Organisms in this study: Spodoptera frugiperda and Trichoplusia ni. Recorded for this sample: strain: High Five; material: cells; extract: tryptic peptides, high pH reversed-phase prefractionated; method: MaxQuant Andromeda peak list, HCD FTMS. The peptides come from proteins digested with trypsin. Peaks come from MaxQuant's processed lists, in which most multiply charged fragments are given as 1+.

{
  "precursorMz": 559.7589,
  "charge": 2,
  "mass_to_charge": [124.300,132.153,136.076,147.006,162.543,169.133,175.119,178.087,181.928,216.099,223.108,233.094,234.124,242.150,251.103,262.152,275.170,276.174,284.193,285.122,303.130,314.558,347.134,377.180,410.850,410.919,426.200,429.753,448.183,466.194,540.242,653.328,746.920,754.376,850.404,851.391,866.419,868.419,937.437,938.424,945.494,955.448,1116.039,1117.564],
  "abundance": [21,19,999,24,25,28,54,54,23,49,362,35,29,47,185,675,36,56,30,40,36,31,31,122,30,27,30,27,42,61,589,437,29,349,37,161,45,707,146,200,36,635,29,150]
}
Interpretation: YSNTLYDSR
P(correct): 0.99
Not ruled out: nothing close
PTMs: none | Precursor error: -0.7 ppm | Bonds covered: 8 of 8
Annotation: imm. Y at 136.076; y1+ at 175.119; NT internal at 216.099; a2+ at 223.108; b2-H2O+ at 233.094; b2+ at 251.103; y2+ at 262.152; SNT-H2O internal at 285.122; SNT internal at 303.130; b3-H2O+ at 347.134; y3+ at 377.180; y7-NH3++ at 426.200; b4-H2O+ at 448.183; b4+ at 466.194; y4+ at 540.242; y5+ at 653.328; y6+ at 754.376; y7-H2O+ at 850.404; y7-NH3+ at 851.391; y7+ at 868.419; y8-H2O+ at 937.437; y8-NH3+ at 938.424; y8+ at 955.448